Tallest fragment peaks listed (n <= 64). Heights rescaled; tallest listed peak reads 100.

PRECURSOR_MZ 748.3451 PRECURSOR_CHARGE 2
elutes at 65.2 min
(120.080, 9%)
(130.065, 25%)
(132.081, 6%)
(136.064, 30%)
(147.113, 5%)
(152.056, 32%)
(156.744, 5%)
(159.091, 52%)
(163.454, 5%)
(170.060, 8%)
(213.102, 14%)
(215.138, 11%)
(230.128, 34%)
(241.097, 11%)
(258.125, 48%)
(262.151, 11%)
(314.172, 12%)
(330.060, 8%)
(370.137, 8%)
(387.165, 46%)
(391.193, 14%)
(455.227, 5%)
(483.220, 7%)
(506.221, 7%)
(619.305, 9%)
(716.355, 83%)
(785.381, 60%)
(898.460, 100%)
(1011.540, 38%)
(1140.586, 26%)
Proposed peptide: WAELLS(+79.97)PLDESR (high, 99%)
Formula: C63H99N16O24P | Matched intensity: 74% | Bonds covered: 7 of 11 | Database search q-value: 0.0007 | Taxon: Homo sapiens | Residues the ladder does not order: W1-A2, L4-S6, S11-R12
What each peak is: 159.091 (imm W), 230.128 (a2), 258.125 (b2), 262.151 (y2), 314.172 (int. AEL), 387.165 (b3), 391.193 (y3), 506.221 (y4), 619.305 (y5), 716.355 (y6), 785.381 (y7-H3PO4), 898.460 (y8-H3PO4), 1011.540 (y9-H3PO4), 1140.586 (y10-H3PO4)

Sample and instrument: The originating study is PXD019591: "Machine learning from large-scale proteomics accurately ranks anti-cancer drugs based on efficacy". Biological source: Homo sapiens. Sample details: material: cancer cell line. Protease: trypsin. For these measurements the instrument was Q Exactive Plus.